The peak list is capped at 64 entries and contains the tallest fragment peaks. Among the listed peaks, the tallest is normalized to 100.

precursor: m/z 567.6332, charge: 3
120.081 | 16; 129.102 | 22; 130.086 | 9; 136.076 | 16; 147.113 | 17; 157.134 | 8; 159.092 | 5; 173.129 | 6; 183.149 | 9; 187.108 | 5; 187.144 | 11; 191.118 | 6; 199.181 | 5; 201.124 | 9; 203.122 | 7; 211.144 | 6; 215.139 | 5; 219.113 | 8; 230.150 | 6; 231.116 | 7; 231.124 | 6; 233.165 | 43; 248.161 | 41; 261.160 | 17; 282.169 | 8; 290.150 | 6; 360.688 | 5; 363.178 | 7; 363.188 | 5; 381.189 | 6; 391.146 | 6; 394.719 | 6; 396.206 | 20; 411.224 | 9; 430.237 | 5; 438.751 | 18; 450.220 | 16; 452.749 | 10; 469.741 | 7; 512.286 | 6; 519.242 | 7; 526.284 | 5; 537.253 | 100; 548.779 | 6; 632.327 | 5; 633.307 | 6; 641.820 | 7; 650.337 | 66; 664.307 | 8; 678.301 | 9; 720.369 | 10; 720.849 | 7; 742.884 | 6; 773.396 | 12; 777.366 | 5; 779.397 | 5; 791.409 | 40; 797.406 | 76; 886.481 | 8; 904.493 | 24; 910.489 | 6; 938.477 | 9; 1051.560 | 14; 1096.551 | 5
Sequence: DKHPLEAIFISSDTK (0.99)
Chemical formula: C76H121N19O25
Precursor mass error: -0.2 ppm
Share of listed intensity explained: 76%
Bond coverage: 10 of 14
Observed mass: 1699.878 Da
Identified fragments:
imm. F	120.081
y1-H2O	129.102
y1-NH3	130.086
y1	147.113
internal IS-CO	173.129
internal PL-CO	183.149
internal IS	201.124
internal PL	211.144
y2-H2O	230.150
internal IF-CO	233.165
y2	248.161
internal IF	261.160
b6^2	360.688
b3-H2O	363.178
y3	363.188
b3	381.189
internal SSDT	391.146
b7^2	396.206
internal PLEA	411.224
y4	450.220
b8^2	452.749
y5-H2O	519.242
b9^2	526.284
y5	537.253
y6-H2O	632.327
y6-NH3	633.307
y6	650.337
b6	720.369
b7-H2O	773.396
y7-H2O	779.397
b7	791.409
y7	797.406
b8-H2O	886.481
b8	904.493
y8	910.489
b9	1051.560

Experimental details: Species listed for the study: Sulfurospirillum multivorans and Sulfurospirillum cavolei NBRC 109482. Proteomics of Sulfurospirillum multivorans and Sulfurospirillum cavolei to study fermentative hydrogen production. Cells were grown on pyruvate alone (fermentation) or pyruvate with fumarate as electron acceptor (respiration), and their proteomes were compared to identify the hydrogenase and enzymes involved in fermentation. Conditions of this sample: material: cells; extract: crude extract, short SDS gel cleanup. Cleavage enzyme: trypsin. The mass spectrometer used was Orbitrap Fusion, with HCD as the fragmentation method.